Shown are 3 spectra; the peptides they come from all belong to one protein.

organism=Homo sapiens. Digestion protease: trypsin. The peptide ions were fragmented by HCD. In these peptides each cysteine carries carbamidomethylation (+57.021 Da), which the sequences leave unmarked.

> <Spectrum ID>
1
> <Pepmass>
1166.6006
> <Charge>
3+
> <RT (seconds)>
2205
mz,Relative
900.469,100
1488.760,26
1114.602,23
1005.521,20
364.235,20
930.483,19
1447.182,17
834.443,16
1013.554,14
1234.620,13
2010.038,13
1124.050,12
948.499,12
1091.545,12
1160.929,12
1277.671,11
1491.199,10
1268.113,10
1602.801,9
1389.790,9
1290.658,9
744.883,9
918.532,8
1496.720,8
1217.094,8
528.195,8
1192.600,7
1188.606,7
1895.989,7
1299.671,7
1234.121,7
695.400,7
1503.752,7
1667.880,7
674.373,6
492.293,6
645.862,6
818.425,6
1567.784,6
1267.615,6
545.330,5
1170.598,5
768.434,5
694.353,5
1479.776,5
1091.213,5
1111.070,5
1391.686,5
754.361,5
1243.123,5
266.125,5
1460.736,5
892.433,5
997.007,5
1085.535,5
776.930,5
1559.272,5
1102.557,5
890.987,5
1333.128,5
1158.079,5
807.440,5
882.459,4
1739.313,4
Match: LIHQSDIIDRVVYDLDNPNYTIPEEGDILK (confident)
Fragment annotation: 266.125 HQ internal; 364.235 b3; 492.293 b4; 528.195 PEEGD internal; 545.330 y5; 645.862 b11(2+); 674.373 y6; 694.353 b6; 695.400 b12(2+); 744.883 y13(2+); 776.930 b13(2+); 807.440 b7; 834.443 b14(2+); 882.459 y8-H2O; 890.987 b15(2+); 900.469 y8; 948.499 b16(2+); 997.007 b17-NH3(2+); 1005.521 b17(2+); 1013.554 y9; 1091.213 y28(3+); 1091.545 y28(3+) iso1; 1102.557 b19-NH3(2+); 1111.070 b19(2+); 1114.602 y10; 1160.929 precursor-NH3(3+); 1192.600 b20(2+); 1234.121 b21-H2O(2+); 1234.620 b21-NH3(2+); 1243.123 b21(2+); 1277.671 y11; 1290.658 b22-H2O(2+); 1299.671 b22(2+); 1389.790 b12; 1488.760 y13; 1503.752 y26(2+); 1559.272 y27-NH3(2+); 1567.784 y27(2+); 1602.801 y14; 1667.880 b14; 1895.989 b16; 2010.038 b17

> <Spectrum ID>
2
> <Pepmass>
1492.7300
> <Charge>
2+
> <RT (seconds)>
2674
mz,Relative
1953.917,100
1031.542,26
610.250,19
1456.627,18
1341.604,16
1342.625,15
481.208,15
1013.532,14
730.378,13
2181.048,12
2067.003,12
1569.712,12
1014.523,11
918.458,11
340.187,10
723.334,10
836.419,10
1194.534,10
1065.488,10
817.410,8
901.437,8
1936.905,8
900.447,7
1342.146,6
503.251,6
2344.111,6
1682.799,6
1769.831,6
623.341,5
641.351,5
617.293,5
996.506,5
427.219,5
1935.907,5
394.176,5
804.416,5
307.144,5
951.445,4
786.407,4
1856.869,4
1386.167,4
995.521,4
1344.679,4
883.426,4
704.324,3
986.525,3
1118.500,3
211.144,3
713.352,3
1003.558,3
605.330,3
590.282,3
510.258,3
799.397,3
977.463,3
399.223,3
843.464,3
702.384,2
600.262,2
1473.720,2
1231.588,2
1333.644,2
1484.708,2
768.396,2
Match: LTSPLEYNLPSSLLDFENDLIESSCK (confident)
Fragment annotation: 211.144 PL internal; 307.144 y2; 340.187 PLE internal; 394.176 y3; 399.223 b4; 427.219 SPLE internal; 481.208 y4; 503.251 PLEY internal; 610.250 y5; 617.293 PLEYN internal; 623.341 b6-H2O; 641.351 b6; 723.334 y6; 730.378 PLEYNL internal; 786.407 b7-H2O; 804.416 b7; 836.419 y7; 900.447 b8-H2O; 901.437 b8-NH3; 918.458 b8; 951.445 y8; 977.463 y17(2+); 1013.532 b9-H2O; 1014.523 b9-NH3; 1031.542 b9; 1065.488 y9; 1194.534 y10; 1333.644 y23-NH3(2+); 1341.604 y11; 1342.146 y23(2+); 1456.627 y12; 1569.712 y13; 1682.799 y14; 1769.831 y15; 1856.869 y16; 1935.907 y17-H2O; 1936.905 y17-H2O iso1; 1953.917 y17; 2067.003 y18; 2181.048 y19; 2344.111 y20

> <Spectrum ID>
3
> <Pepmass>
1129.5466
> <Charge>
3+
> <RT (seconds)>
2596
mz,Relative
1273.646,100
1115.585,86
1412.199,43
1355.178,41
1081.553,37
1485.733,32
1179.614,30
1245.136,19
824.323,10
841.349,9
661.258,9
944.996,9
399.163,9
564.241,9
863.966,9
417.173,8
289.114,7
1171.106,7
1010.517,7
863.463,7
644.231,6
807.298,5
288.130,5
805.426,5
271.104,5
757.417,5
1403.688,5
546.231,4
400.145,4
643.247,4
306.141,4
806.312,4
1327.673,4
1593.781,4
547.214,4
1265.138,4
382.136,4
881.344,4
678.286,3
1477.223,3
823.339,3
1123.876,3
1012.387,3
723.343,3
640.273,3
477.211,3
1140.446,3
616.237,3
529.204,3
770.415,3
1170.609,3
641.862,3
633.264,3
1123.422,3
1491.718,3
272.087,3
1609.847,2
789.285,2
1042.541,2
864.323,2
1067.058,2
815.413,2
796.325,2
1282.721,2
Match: SNSQFNYGMQPLMYSVQEALNARPWWIR (confident)
Fragment annotation: 271.104 b3-H2O; 272.087 b3-NH3; 289.114 b3; 399.163 b4-H2O; 400.145 b4-NH3; 417.173 b4; 477.211 NSQF internal; 546.231 b5-H2O; 547.214 b5-NH3; 564.241 b5; 641.862 y10(2+); 661.258 b6-NH3; 678.286 b6; 757.417 y5; 770.415 y12(2+); 823.339 b7-H2O; 824.323 b7-NH3; 841.349 b7; 863.463 y14(2+); 863.966 y14(2+) iso1; 881.344 b8-NH3; 944.996 y15(2+); 1010.517 y16(2+); 1012.387 b9-NH3; 1067.058 y17(2+); 1115.585 y18(2+); 1123.876 precursor-NH3(3+); 1140.446 b10-NH3; 1170.609 y19-H2O(2+); 1171.106 y19-NH3(2+); 1179.614 y19(2+); 1245.136 y20(2+); 1265.138 y21-NH3(2+); 1273.646 y21(2+); 1282.721 y10; 1355.178 y22(2+); 1403.688 y23-NH3(2+); 1412.199 y23(2+); 1477.223 y24-NH3(2+); 1485.733 y24(2+)

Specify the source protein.
Cytosolic carboxypeptidase 1 (AGTPBP1, Q9UPW5).

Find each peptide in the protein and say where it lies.
LIHQSDIIDRVVYDLDNPNYTIPEEGDILK (682-711), SNSQFNYGMQPLMYSVQEALNARPWWIR (772-799), LTSPLEYNLPSSLLDFENDLIESSCK (1140-1165).

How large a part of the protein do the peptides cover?
That is 84 of 1226 residues, so 7%.